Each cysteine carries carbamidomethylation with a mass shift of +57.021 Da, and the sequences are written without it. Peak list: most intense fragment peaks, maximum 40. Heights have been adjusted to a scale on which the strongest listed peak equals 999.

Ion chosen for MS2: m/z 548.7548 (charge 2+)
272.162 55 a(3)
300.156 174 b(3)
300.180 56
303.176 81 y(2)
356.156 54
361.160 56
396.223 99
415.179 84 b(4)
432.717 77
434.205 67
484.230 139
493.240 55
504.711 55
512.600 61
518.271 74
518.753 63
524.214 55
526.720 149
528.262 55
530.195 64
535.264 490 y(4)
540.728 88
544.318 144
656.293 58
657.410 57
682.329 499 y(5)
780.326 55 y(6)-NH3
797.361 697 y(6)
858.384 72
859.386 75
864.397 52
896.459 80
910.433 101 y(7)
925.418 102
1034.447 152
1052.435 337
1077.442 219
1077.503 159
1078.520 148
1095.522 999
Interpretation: DALDFTMQR
Certainty: 99%
Error: -6.2 ppm; Intensity explained: 36%; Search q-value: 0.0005; Residues whose order the peaks leave open: D1-A2, T6-M7, Q8-R9

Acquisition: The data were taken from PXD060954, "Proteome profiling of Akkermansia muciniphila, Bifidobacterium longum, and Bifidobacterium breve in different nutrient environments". Sample species: Akkermansia muciniphila ATCC BAA-835. Sample conditions: strain: ATCC BAA-835; treatment: monoculture; medium: BHI base medium; material: cell pellet; time: 24 h. Protein cleavage by trypsin. Analysis was carried out on timsTOF Pro.